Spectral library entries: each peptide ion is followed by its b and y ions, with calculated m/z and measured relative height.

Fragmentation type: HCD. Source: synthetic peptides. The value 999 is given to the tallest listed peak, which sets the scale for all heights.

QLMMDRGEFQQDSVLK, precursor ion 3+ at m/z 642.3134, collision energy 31
x = 147.113; i = 408; ann = y1
x = 242.150; i = 176; ann = b2
x = 260.197; i = 430; ann = y2
x = 359.265; i = 33; ann = y3
x = 373.190; i = 53; ann = b3
x = 446.297; i = 267; ann = y4
x = 561.324; i = 186; ann = y5
x = 653.841; i = 72; ann = y11(2+)
x = 689.383; i = 289; ann = y6
x = 711.355; i = 267; ann = y12(2+)
x = 776.875; i = 515; ann = y13(2+)
x = 817.441; i = 63; ann = y7
x = 842.395; i = 999; ann = y14(2+)
x = 898.937; i = 186; ann = y15(2+)

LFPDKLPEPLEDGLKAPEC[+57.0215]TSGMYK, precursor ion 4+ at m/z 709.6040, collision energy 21
x = 147.113; i = 2; ann = y1
x = 261.160; i = 287; ann = b2
x = 310.176; i = 4; ann = y2
x = 343.663; i = 1; ann = y6(2+)
x = 423.678; i = 2; ann = y7(2+)
x = 470.761; i = 5; ann = b8(2+)
x = 498.238; i = 3; ann = y4
x = 519.287; i = 6; ann = b9(2+)
x = 536.726; i = 7; ann = y9(2+)
x = 562.589; i = 3; ann = y15(3+)
x = 572.244; i = 5; ann = y10(2+)
x = 575.829; i = 5; ann = b10(2+)
x = 585.270; i = 3; ann = y5
x = 632.634; i = 105; ann = y17(3+)
x = 636.292; i = 7; ann = y11(2+)
x = 686.318; i = 5; ann = y6
x = 692.834; i = 5; ann = y12(2+)
x = 707.999; i = 12; ann = y19(3+)
x = 714.419; i = 6; ann = b6
x = 721.344; i = 32; ann = y13(2+)
x = 745.694; i = 4; ann = y20(3+)
x = 778.858; i = 47; ann = y14(2+)
x = 788.392; i = 14; ann = y21(3+)
x = 826.735; i = 15; ann = y22(3+)
x = 843.379; i = 63; ann = y15(2+)
x = 846.348; i = 3; ann = y7
x = 859.085; i = 999; ann = y23(3+)
x = 899.921; i = 11; ann = y16(2+)
x = 908.108; i = 10; ann = y24(3+)
x = 940.514; i = 22; ann = b8
x = 948.448; i = 32; ann = y17(2+)
x = 1061.495; i = 76; ann = y19(2+)
x = 1072.444; i = 8; ann = y9
x = 1118.037; i = 12; ann = y20(2+)
x = 1143.481; i = 6; ann = y10
x = 1150.651; i = 2; ann = b10
x = 1182.085; i = 2; ann = y21(2+)
x = 1239.598; i = 2; ann = y22(2+)
x = 1271.576; i = 1; ann = y11

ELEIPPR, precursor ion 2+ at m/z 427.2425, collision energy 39
x = 175.119; i = 655; ann = y1
x = 243.134; i = 179; ann = b2
x = 272.172; i = 239; ann = y2
x = 369.224; i = 999; ann = y3
x = 372.177; i = 19; ann = b3
x = 482.309; i = 307; ann = y4
x = 611.351; i = 245; ann = y5
x = 724.435; i = 15; ann = y6

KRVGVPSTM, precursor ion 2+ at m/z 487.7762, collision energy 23
x = 150.058; i = 387; ann = y1
x = 251.106; i = 374; ann = y2
x = 285.203; i = 31; ann = b2
x = 319.211; i = 78; ann = b6(2+)
x = 338.138; i = 35; ann = y3
x = 362.727; i = 77; ann = b7(2+)
x = 413.251; i = 829; ann = b8(2+)
x = 435.191; i = 772; ann = y4
x = 540.362; i = 999; ann = b5
x = 637.414; i = 49; ann = b6
x = 690.349; i = 39; ann = y7
x = 724.446; i = 318; ann = b7
x = 825.494; i = 209; ann = b8
x = 846.450; i = 64; ann = y8

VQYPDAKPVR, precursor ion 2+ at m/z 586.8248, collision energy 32
x = 175.119; i = 72; ann = y1
x = 228.134; i = 782; ann = b2
x = 285.690; i = 18; ann = y5(2+)
x = 343.203; i = 32; ann = y6(2+)
x = 371.240; i = 111; ann = y3
x = 391.198; i = 80; ann = b3
x = 391.730; i = 327; ann = y7(2+)
x = 473.261; i = 329; ann = y8(2+)
x = 499.335; i = 37; ann = y4
x = 537.291; i = 25; ann = y9(2+)
x = 570.372; i = 280; ann = y5
x = 685.399; i = 124; ann = y6
x = 782.452; i = 999; ann = y7
x = 945.515; i = 565; ann = y8
x = 1073.574; i = 16; ann = y9

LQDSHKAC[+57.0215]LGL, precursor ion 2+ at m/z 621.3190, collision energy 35
x = 132.102; i = 388; ann = y1
x = 189.123; i = 632; ann = y2
x = 242.150; i = 999; ann = b2
x = 302.207; i = 164; ann = y3
x = 357.177; i = 109; ann = b3
x = 399.718; i = 102; ann = y7(2+)
x = 470.719; i = 281; ann = b8(2+)
x = 500.748; i = 120; ann = y9(2+)
x = 555.772; i = 392; ann = b10(2+)
x = 581.268; i = 282; ann = b5
x = 661.370; i = 456; ann = y6
x = 709.363; i = 187; ann = b6
x = 780.400; i = 168; ann = b7
x = 798.429; i = 340; ann = y7
x = 885.461; i = 283; ann = y8
x = 940.431; i = 267; ann = b8
x = 1000.488; i = 617; ann = y9
x = 1110.536; i = 124; ann = b10

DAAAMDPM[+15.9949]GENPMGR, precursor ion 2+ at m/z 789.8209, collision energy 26
x = 175.119; i = 41; ann = y1
x = 187.071; i = 144; ann = b2
x = 232.140; i = 101; ann = y2
x = 258.108; i = 479; ann = b3
x = 329.146; i = 529; ann = b4
x = 502.718; i = 613; ann = y9(2+)
x = 560.232; i = 103; ann = y10(2+)
x = 574.277; i = 128; ann = y5
x = 575.213; i = 149; ann = b6
x = 625.752; i = 82; ann = y11(2+)
x = 661.270; i = 133; ann = y12(2+)
x = 696.789; i = 85; ann = y13(2+)
x = 760.341; i = 85; ann = y7
x = 1004.429; i = 999; ann = y9
x = 1119.456; i = 512; ann = y10
x = 1250.496; i = 262; ann = y11
x = 1321.533; i = 110; ann = y12

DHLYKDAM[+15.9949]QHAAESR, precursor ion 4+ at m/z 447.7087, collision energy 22
x = 253.093; i = 482; ann = b2
x = 262.151; i = 201; ann = y2
x = 267.138; i = 145; ann = y5(2+)
x = 335.667; i = 30; ann = y6(2+)
x = 366.177; i = 190; ann = b3
x = 377.833; i = 38; ann = y10(3+)
x = 386.685; i = 99; ann = b6(2+)
x = 391.194; i = 265; ann = y3
x = 420.531; i = 96; ann = y11(3+)
x = 422.203; i = 30; ann = b7(2+)
x = 442.868; i = 462; ann = b11(3+)
x = 462.231; i = 563; ann = y4
x = 466.547; i = 198; ann = b12(3+)
x = 473.214; i = 104; ann = y8(2+)
x = 474.886; i = 367; ann = y12(3+)
x = 508.733; i = 151; ann = y9(2+)
x = 509.561; i = 131; ann = b13(3+)
x = 512.581; i = 999; ann = y13(3+)
x = 529.241; i = 116; ann = b4
x = 533.268; i = 219; ann = y5
x = 566.246; i = 358; ann = y10(2+)
x = 628.280; i = 323; ann = b10(2+)
x = 630.294; i = 97; ann = y11(2+)
x = 657.336; i = 31; ann = b5

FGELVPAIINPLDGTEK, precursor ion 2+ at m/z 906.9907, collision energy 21
x = 334.140; i = 61; ann = b3
x = 434.225; i = 9; ann = y4
x = 447.224; i = 167; ann = b4
x = 546.292; i = 507; ann = b5
x = 634.348; i = 130; ann = y12(2+)
x = 643.345; i = 12; ann = b6
x = 683.882; i = 24; ann = y13(2+)
x = 714.382; i = 11; ann = b7
x = 759.388; i = 19; ann = y7
x = 827.466; i = 34; ann = b8
x = 873.431; i = 47; ann = y8
x = 986.515; i = 51; ann = y9
x = 1054.593; i = 10; ann = b10
x = 1099.599; i = 16; ann = y10
x = 1170.636; i = 16; ann = y11
x = 1267.689; i = 999; ann = y12
x = 1366.758; i = 41; ann = y13